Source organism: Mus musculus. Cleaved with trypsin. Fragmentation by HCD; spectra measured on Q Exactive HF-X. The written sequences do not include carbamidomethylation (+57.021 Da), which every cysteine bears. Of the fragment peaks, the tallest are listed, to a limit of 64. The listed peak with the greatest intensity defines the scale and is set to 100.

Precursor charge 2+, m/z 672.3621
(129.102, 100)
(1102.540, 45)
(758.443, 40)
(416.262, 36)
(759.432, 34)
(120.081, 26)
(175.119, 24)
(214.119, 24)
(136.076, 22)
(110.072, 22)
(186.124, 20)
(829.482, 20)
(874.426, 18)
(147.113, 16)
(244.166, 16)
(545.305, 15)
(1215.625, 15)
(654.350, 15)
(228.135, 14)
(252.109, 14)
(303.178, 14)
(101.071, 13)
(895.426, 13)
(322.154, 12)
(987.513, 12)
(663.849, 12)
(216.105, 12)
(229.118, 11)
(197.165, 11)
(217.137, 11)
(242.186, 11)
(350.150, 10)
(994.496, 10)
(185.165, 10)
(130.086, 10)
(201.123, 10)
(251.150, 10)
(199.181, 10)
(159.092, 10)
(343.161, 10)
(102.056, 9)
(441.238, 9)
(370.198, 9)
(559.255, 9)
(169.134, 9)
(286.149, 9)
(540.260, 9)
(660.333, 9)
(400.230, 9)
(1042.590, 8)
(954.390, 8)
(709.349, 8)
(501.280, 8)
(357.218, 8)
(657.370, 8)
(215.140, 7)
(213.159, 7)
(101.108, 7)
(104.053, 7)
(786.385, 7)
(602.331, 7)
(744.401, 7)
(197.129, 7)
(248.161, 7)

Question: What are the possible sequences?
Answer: KIDLDVDIEQR
How sure: 99%

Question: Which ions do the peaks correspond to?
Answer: immonium Q at 101.07; a_1 at 101.11; immonium E at 102.06; y_1 at 175.12; b_2 at 242.19; y_2-NH3 at 286.15; y_2 at 303.18; y_5-NH3^2 at 322.15; b_3 at 357.22; y_4 at 545.31; y_5 at 660.33; p-NH3^2 at 663.85; y_7 at 874.43; y_8 at 987.51; y_9 at 1102.54; y_10 at 1215.63

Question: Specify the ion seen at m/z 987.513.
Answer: The identity of the m/z 987.513 peak is y_8: the last 8 residues (LDVDIEQR), charge 1+.

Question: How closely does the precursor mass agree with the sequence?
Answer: Using the theoretical m/z of 672.3619, one obtains an error of +0.3 ppm.